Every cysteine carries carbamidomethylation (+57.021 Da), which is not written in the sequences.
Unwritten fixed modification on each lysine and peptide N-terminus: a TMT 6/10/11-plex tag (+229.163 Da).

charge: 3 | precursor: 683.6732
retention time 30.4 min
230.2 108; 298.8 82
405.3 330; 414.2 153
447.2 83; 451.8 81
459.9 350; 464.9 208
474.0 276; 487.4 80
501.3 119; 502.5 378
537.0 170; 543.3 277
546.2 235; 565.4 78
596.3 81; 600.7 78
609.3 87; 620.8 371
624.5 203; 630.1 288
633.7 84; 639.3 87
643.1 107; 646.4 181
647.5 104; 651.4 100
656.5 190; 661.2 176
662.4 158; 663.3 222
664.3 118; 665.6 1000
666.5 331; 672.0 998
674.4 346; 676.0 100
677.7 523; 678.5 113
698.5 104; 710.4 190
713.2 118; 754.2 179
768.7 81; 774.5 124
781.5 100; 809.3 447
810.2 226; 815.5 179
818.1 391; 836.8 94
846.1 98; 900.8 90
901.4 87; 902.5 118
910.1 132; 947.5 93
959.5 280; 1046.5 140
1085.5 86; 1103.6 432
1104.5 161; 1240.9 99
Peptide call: SLGHGQHGSGSGQSPSPSR
Confidence: confident, 99%
Chemical formula: C80[13C]4H134N29[15N]O30
Theoretical neutral mass: 2047.9987 Da
Error: -0.4 ppm
Matched intensity: 44%
Organism: Homo sapiens
Precursor neutral mass: 2047.998 Da
Order not shown by the fragments: S1-G3, G5-Q6, P15-S16, P17-R19
Labelled peaks: b6 2+ = 405.3 | y9 2+ = 451.8 | b7 2+ or b13 3+ = 474.0 | b3 = 487.4 | b8 2+ = 502.5 | b9-H2O 2+ = 537.0 | y5 = 543.3 | b9 2+ = 546.2 | b10-H2O 2+ = 565.4 | y13 2+ = 620.8 | b4 = 624.5 | b12 2+ = 646.4 | p-H2O 3+ = 677.7 | b13 2+ = 710.4 | y15 2+ = 713.2 | b14 2+ = 754.2 | b6 = 809.3 | b6 M+1 = 810.2 | y8 = 815.5 | b16 2+ = 846.1 | y9 = 902.5 | y10 = 959.5 | y11 = 1046.5 | y12 = 1103.6 | y12 M+1 = 1104.5

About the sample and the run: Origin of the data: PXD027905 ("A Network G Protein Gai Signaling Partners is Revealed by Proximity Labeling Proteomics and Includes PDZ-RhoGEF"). The sample was sourced from Homo sapiens. The sample was digested using trypsin. Spectra from Orbitrap Fusion, fragmentation method CID. The fragment scans are low resolution (about ±0.5 m/z).